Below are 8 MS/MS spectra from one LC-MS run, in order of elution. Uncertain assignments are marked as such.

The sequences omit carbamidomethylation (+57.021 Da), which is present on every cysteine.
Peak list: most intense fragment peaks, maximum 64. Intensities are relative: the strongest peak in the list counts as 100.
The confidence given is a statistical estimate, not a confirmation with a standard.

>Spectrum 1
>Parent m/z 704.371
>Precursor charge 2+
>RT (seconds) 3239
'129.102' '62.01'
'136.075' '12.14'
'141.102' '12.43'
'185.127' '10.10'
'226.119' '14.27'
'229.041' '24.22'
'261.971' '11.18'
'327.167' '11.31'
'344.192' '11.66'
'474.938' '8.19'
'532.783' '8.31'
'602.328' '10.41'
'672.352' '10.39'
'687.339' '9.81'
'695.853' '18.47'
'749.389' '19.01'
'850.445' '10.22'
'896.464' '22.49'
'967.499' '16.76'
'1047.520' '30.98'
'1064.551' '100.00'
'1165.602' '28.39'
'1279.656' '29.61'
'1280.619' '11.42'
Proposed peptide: KNTPAFFAERLN 99%
Assigned peaks: 226.12 -> b2-NH3+; 327.17 -> b3-NH3+; 344.19 -> b3+; 532.78 -> y9++; 602.33 -> y5+; 695.85 -> prec-NH3++; 749.39 -> y6+; 896.46 -> y7+; 967.50 -> y8+; 1047.52 -> y9-NH3+; 1064.55 -> y9+; 1165.60 -> y10+; 1279.66 -> y11+

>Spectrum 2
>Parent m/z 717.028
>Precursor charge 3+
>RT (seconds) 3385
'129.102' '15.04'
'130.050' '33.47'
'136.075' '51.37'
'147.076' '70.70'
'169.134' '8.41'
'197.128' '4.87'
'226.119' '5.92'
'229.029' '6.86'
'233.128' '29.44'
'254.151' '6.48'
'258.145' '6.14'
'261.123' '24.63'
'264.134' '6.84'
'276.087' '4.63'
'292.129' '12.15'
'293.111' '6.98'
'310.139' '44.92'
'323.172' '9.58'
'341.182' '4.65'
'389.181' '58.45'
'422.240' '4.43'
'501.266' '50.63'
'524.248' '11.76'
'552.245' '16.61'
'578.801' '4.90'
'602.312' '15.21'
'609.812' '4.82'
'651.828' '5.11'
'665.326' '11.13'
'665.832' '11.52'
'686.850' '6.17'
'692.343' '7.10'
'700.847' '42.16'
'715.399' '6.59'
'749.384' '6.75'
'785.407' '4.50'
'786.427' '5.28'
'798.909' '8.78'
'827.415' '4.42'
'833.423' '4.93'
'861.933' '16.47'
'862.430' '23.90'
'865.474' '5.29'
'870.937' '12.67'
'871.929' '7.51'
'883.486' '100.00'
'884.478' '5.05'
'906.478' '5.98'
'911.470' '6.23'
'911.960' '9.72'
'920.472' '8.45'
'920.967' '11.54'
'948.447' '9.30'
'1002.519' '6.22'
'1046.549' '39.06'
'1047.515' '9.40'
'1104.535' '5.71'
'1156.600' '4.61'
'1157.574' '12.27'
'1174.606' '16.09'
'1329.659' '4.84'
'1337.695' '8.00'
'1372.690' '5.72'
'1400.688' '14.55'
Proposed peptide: KESGRFQDVGPQAPVGSVYQ 99%
Assigned peaks: 130.05 -> y1-NH3+; 136.08 -> imm Y; 147.08 -> y1+; 169.13 -> PV-CO internal; 197.13 -> PV internal; 226.12 -> PQ internal; 254.15 -> VGP internal; 258.15 -> b2+; 292.13 -> y2-H2O+; 293.11 -> y2-NH3+; 310.14 -> y2+; 341.18 -> PVGS internal; 665.33 -> b12++; 665.83 -> b12++ isotope; 692.34 -> b13-NH3++; 700.85 -> b13++; 749.38 -> y7+; 798.91 -> b15++; 827.42 -> b16++; 833.42 -> b7+; 861.93 -> b17-H2O++; 862.43 -> b17-NH3++; 870.94 -> b17++; 911.47 -> b18-H2O++; 911.96 -> b18-NH3++; 920.47 -> b18++; 920.97 -> b18++ isotope; 948.45 -> b8+; 1047.52 -> b9+; 1104.54 -> b10+; 1329.66 -> b12+; 1372.69 -> a13+; 1400.69 -> b13+
Probably co-isolated: PYQYPALTPEQK (2+), giving 261.12 -> b2+; 389.18 -> b3+; 501.27 -> y4+; 552.25 -> b4+; 602.31 -> y5+; 715.40 -> y6+; 883.49 -> y8+; 1046.55 -> y9+; 1174.61 -> y10+

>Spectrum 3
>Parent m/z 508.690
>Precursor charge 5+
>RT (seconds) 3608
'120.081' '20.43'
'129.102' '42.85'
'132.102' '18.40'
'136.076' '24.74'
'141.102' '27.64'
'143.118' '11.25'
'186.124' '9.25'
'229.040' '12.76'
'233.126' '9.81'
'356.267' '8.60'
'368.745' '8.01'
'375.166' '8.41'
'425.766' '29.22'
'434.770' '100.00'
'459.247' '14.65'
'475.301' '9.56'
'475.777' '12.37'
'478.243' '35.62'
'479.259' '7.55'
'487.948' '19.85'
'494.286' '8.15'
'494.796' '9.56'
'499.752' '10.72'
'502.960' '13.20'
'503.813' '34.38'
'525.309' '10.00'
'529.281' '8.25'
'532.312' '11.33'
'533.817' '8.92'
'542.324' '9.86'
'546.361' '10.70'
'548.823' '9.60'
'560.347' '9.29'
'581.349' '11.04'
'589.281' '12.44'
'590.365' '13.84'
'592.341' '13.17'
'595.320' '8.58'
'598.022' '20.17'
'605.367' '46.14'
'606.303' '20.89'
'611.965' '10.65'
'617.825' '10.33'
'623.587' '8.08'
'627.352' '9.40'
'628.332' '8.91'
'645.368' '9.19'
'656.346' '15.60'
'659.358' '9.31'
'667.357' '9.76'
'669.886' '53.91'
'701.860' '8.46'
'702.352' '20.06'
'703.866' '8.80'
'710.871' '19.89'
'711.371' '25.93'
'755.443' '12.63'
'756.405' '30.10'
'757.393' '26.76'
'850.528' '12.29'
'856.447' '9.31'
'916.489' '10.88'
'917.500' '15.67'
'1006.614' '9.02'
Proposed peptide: KGIRPAINVGLSVSRVGSAAQTRAM 90%
Assigned peaks: 141.10 -> b3-H2O++; 186.12 -> b2+; 368.75 -> b7++; 425.77 -> b8++; 475.30 -> b9++; 478.24 -> y4+; 503.81 -> b10++; 560.35 -> b11++; 589.28 -> y5-NH3+; 598.02 -> b18+++; 606.30 -> y5+; 617.83 -> y12++; 667.36 -> y13++; 701.86 -> y14-H2O++; 702.35 -> y14-NH3++; 710.87 -> y14++; 711.37 -> y14++ isotope; 850.53 -> b8+; 1006.61 -> b10+

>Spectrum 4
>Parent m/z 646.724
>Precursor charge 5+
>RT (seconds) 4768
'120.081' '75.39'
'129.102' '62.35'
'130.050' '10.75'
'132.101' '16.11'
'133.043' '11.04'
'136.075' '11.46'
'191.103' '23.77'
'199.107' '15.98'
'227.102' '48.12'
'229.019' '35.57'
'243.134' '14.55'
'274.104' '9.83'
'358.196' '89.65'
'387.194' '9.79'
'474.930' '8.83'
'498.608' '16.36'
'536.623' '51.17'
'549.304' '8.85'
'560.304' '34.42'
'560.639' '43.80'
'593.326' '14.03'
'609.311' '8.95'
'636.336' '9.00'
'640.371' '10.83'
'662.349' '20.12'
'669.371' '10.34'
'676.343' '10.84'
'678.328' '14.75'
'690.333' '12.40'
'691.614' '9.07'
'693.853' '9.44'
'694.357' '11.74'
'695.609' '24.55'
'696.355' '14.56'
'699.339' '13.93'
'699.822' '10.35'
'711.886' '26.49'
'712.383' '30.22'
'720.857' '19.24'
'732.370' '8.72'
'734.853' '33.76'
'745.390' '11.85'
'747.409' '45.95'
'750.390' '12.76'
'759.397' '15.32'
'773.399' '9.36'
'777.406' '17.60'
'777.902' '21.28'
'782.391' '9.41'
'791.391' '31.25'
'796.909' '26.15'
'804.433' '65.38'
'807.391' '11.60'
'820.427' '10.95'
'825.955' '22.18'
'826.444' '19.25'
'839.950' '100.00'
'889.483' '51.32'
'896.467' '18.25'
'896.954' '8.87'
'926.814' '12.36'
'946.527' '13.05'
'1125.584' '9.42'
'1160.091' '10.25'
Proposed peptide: KKPRPTRAEGSDVANAVLDGADCIMLSGETA 90%
Assigned peaks: 129.10 -> b2++; 133.04 -> imm C(cam); 191.10 -> y2+; 274.10 -> EGS internal; 474.93 -> b13+++; 498.61 -> b14+++; 536.62 -> b15+++; 560.30 -> b16+++; 560.64 -> b16+++ isotope; 593.33 -> b17+++; 711.89 -> b13++; 712.38 -> b13++ isotope; 747.41 -> b14++; 750.39 -> b22+++; 804.43 -> b15++; 839.95 -> b16++; 889.48 -> b17++

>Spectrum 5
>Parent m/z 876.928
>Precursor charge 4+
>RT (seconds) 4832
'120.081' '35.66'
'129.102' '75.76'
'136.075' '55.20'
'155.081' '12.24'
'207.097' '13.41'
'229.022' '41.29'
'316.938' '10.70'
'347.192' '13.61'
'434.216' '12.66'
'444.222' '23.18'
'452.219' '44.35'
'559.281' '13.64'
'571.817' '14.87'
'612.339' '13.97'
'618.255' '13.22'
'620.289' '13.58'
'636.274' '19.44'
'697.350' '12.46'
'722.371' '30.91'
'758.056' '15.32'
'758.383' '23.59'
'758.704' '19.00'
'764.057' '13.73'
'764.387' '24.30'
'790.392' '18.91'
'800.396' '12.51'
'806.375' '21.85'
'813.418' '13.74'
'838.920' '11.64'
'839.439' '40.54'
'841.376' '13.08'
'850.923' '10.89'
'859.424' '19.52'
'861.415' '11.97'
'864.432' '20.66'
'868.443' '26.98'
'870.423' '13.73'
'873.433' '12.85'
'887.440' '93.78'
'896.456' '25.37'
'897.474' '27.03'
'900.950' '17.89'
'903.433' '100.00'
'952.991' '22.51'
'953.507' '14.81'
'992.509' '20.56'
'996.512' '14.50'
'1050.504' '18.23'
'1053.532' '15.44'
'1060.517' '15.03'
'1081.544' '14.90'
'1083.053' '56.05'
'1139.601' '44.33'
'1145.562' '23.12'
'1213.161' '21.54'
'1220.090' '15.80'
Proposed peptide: KCDVDIRKDLYANTVLSGGTTM(ox)YPGIADRMQ 90%
Assigned peaks: 136.08 -> imm Y; 434.22 -> y3+; 444.22 -> b7++; 618.26 -> b5+; 620.29 -> y5+; 790.39 -> y7+; 870.42 -> b7-NH3+; 873.43 -> b23+++; 887.44 -> b7+; 896.46 -> b15++; 952.99 -> b16++; 996.51 -> b17++; 1050.50 -> y9+; 1053.53 -> b19++; 1145.56 -> b21-H2O++

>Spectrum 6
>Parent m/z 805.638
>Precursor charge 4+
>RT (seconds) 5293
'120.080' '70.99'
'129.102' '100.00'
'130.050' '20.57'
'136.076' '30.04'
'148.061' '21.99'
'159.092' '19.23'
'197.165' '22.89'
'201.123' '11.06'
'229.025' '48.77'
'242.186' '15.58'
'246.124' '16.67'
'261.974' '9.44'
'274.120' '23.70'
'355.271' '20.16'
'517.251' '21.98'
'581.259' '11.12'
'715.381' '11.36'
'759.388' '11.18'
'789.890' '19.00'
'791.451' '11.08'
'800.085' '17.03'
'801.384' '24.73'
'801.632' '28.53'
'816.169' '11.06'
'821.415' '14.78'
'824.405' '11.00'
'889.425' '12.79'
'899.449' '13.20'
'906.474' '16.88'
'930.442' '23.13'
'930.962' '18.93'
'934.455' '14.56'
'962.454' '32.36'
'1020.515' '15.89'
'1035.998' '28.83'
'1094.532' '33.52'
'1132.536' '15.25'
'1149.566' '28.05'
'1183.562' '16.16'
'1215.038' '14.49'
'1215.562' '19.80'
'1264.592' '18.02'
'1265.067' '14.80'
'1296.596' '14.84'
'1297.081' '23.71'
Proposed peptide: KLISWYDNEFGYSNRVVDLMAHM(ox)ASKE 80%; else KLISWYDNEFGYSNRVVDLM(ox)AHMASKE 10%
Too few site-determining ions to place the modification firmly.
Assigned peaks for the first candidate: 120.08 -> imm F; 130.05 -> y1-H2O+; 136.08 -> imm Y; 148.06 -> y1+; 159.09 -> imm W; 201.12 -> IS internal; 242.19 -> b2+; 246.12 -> SW-CO internal; 274.12 -> SW internal; 355.27 -> b3+; 517.25 -> y9++; 581.26 -> y5+; 791.45 -> b6+; 801.38 -> prec-NH3++++; 801.63 -> prec-NH3++++ isotope; 906.47 -> b7+; 962.45 -> y17++; 1020.52 -> b8+; 1036.00 -> y18++; 1132.54 -> b9-NH3+; 1149.57 -> b9+; 1215.04 -> y21++; 1296.60 -> y22++

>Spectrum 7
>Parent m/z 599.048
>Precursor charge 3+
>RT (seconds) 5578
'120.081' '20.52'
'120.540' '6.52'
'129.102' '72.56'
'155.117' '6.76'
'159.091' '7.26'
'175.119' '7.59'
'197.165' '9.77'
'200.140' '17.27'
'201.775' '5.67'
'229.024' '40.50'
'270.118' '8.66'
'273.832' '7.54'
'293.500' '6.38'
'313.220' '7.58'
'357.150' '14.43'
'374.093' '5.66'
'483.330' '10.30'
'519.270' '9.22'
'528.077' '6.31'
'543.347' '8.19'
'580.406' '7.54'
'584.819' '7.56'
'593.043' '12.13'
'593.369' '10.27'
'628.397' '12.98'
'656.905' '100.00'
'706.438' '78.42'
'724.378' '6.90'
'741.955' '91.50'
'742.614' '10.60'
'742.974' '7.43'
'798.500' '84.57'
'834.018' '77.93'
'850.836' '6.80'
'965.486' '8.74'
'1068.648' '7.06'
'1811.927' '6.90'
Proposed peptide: KALAVGGLGSIIRVLTAR 90%
Assigned peaks: 175.12 -> y1+; 200.14 -> b2+; 313.22 -> b3+; 483.33 -> b5+; 543.35 -> y10++; 593.04 -> prec-H2O+++; 593.37 -> prec-NH3+++; 628.40 -> y12++; 656.91 -> y13++; 706.44 -> y14++; 741.96 -> y15++; 798.50 -> y16++; 834.02 -> y17++; 1068.65 -> y10-NH3+

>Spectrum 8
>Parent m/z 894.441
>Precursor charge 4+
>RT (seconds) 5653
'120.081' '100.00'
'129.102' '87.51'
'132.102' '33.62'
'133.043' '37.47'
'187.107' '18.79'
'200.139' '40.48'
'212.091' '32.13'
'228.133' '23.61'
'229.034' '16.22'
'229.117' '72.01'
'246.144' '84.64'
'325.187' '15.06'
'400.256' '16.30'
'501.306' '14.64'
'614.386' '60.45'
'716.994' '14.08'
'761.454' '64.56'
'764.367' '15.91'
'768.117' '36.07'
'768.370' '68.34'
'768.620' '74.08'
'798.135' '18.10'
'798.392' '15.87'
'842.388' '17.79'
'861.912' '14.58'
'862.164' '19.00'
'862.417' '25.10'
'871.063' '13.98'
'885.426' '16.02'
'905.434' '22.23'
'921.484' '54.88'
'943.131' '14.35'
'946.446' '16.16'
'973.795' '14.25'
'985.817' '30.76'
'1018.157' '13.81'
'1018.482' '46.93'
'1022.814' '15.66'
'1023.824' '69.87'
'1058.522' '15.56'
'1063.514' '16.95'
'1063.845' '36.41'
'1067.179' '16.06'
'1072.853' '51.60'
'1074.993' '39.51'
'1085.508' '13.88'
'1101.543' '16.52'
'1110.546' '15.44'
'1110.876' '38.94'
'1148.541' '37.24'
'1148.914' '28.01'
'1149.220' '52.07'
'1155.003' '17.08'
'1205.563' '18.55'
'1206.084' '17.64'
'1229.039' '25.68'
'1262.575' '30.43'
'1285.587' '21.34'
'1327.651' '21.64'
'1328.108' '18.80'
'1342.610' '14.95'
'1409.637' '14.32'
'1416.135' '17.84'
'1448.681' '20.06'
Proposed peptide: KASLTLFCPEEGDWKNSNLDRHNLQDFINI 90%
Assigned peaks: 120.08 -> imm F; 132.10 -> y1+; 133.04 -> imm C(cam); 200.14 -> b2+; 228.13 -> y2-H2O+; 229.12 -> y2-NH3+; 246.14 -> y2+; 400.26 -> b4+; 501.31 -> b5+; 614.39 -> b6+; 761.45 -> b7+; 862.42 -> y29++++; 885.43 -> y22+++; 921.48 -> b8+; 1023.82 -> b26+++; 1072.85 -> b27+++; 1110.55 -> b28+++; 1110.88 -> b28+++ isotope; 1148.54 -> b29+++; 1205.56 -> y20-H2O++; 1206.08 -> y20-NH3++; 1327.65 -> y22++; 1448.68 -> b13+

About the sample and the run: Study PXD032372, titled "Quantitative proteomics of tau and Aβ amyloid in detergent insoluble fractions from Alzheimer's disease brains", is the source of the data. Sample organism: Homo sapiens. 1% sarkosyl extraction of frontal cortex, 100,000g pellet, trypsin or Lys-N digestion, stable isotope labelled standards, label-free LC-MS/MS on Orbitrap. The sample: material: frontal cortex; clinical group: Alzheimer's disease. Cleavage enzyme: Lys-N. Instrument: Orbitrap Eclipse; fragmentation: HCD.